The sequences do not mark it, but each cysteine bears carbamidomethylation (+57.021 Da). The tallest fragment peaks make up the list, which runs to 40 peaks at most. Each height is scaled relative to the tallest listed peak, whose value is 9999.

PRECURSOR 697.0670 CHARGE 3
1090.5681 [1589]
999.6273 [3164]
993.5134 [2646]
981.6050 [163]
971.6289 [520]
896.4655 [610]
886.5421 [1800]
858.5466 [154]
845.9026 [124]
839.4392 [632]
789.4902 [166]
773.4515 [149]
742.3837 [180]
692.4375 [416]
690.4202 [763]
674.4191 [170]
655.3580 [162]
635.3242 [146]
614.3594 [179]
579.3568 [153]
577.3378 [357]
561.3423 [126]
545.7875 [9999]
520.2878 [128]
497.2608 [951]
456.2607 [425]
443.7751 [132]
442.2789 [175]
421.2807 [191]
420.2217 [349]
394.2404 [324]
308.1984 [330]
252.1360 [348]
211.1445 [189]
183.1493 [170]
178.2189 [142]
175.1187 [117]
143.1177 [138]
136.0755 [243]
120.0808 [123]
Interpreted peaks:
* 545.7875 = y11++
* 999.6273 = b10+
* 993.5134 = y10+
* 886.5421 = b9+
* 1090.5681 = y11+
* 497.2608 = y10++
* 690.4202 = b7+
* 839.4392 = y8+
* 896.4655 = y9+
* 971.6289 = a10+
* 456.2607 = y4+
* 577.3378 = int. PPLPTA
* 420.2217 = y8++
* 252.1360 = int. PPG
* 308.1984 = b3+
* 421.2807 = b4+
* 211.1445 = b2+
* 742.3837 = y7+
* 183.1493 = a2+
* 655.3580 = y6+
* 858.5466 = a9+
* 561.3423 = int. PVLPPG
* 175.1187 = y1+
Ranked matches: {"LPPLPTAPVLPPGPSAQPPSR": "firm"}
Formula: C97H157N25O26 | Calculated mass: 2088.1732 Da | Mass error: +2.9 ppm | Matched intensity: 89% | Protein: Polyprotein (F8TZM6) | Residues: 101-121 | Organism: Mus musculus | Neutral mass: 2088.179 Da | Order taken from the database: L1-P2, P5-A7, P8-V9, A16-Q17, P18-S20

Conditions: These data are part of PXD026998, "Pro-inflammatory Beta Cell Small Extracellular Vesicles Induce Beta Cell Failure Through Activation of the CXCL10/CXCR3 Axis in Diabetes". organism=Mus musculus. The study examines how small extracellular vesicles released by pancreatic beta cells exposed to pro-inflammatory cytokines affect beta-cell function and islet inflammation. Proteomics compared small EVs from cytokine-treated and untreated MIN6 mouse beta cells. Experimental condition: strain: MIN6; material: small extracellular vesicles from beta cells. Peptides were produced with trypsin as the protease. Spectra were acquired by HCD fragmentation; the instrument was Orbitrap Fusion Lumos.